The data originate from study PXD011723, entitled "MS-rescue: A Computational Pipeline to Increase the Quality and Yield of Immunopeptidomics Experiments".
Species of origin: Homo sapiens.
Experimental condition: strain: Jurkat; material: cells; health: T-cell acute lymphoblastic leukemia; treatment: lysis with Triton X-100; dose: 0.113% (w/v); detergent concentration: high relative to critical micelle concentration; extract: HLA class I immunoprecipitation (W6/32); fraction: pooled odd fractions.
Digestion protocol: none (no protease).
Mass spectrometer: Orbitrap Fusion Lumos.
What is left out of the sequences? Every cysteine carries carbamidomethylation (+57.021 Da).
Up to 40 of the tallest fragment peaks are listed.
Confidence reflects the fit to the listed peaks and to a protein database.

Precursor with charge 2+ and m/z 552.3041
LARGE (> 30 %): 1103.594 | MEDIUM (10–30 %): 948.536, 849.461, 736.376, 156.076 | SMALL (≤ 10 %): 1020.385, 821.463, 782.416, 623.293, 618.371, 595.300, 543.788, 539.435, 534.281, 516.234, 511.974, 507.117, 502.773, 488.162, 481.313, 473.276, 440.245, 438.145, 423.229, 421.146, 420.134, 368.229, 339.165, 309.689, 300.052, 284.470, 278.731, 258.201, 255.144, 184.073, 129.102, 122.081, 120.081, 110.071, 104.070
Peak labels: 156.08 [y1 +H], 255.14 [y2 +V], 368.23 [y3 +I], 481.31 [y4 +L], 618.37 [y5 +H], 309.69 [y5²⁺], 440.25 [y7²⁺ +NF], 339.17 [b3 +[Gln->pyro-Glu]-QLN], 623.29 [b5 +FH], 736.38 [b6 +L], 849.46 [b7 +I], 948.54 [b8 +V], 595.30 [a5], 821.46 [a7], 543.79 [precursor-NH3²⁺], 1103.59 [precursor], 110.07 [imm H], 120.08 [imm F]
Hits:
- [Gln->pyro-Glu]-QLNFHLIVH (99%)
Modified residues: cyclisation to pyroglutamate on the N-terminus
Molecular formula: C53H78N14O12
Monoisotopic mass: 1102.5924 Da
Bond coverage: 7 of 8
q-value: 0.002
Source protein: Cyclin-H (CCNH, P51946)
Protein positions: 153-161
Residues whose order the peaks leave open: Q1-L2